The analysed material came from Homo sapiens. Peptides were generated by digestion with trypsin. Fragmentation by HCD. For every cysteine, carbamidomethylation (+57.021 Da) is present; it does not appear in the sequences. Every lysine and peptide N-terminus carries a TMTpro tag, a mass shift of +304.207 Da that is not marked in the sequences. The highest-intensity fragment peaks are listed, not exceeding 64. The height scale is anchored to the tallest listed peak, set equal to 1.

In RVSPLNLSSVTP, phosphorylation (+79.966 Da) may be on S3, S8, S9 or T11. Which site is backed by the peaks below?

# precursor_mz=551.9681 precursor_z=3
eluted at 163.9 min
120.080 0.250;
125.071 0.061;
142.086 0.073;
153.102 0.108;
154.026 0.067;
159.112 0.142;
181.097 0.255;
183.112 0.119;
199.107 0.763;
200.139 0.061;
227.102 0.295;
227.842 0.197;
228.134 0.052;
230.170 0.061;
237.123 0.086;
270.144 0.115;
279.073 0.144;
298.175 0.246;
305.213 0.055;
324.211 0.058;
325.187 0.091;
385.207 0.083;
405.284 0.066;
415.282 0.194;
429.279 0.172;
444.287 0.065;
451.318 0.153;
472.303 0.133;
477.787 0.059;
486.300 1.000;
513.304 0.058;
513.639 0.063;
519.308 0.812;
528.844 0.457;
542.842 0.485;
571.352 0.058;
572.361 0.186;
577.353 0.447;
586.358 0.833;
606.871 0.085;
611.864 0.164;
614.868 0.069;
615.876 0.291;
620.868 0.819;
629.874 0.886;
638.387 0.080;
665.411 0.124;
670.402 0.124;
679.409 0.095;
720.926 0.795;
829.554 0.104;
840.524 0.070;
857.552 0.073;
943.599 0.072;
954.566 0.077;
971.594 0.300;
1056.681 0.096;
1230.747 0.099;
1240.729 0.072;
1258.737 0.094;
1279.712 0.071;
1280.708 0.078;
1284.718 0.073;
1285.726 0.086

T11 bears the modification, and the peptide is RVSPLNLSSVT[+79.9663]P. Localization to T11 is in line with b(9)^2+ at 629.874, b(10)^2+ at 679.409 and b(9) at 1258.737; localization to S9 is not. ion(s): b(8)^2+ at 586.358, b(9)^2+ at 629.874 and b(10)^2+ at 679.409 | fits: T11 | does not fit: S8. Take b(6)^2+ at 486.300, b(8)^2+ at 586.358 and b(9)^2+ at 629.874: this evidence fits T11 and not S3.

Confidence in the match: near certain, 99%
Explained peaks: 199.11 (y(2)-H3PO4), 200.14 (int(LN-CO)), 228.13 (int(LN)), 279.07 (y(2)-H2O), 298.18 (y(3)-H3PO4), 305.21 (whole tag), 324.21 (b(3)^2+), 325.19 (int(PLN)), 385.21 (y(4)-H3PO4), 429.28 (b(5)^2+), 477.79 (b(6)-NH3^2+), 486.30 (b(6)^2+), 519.31 (precursor-H3PO4^3+), 542.84 (b(7)^2+), 577.35 (b(8)-H2O^2+), 586.36 (b(8)^2+), 620.87 (b(9)-H2O^2+), 629.87 (b(9)^2+), 670.40 (b(10)-H2O^2+), 679.41 (b(10)^2+), 720.93 (b(11)-H3PO4^2+), 829.55 (a(5)), 840.52 (b(5)-NH3), 857.55 (b(5)), 943.60 (a(6)), 954.57 (b(6)-NH3), 971.59 (b(6)), 1230.75 (a(9)), 1240.73 (b(9)-H2O), 1258.74 (b(9))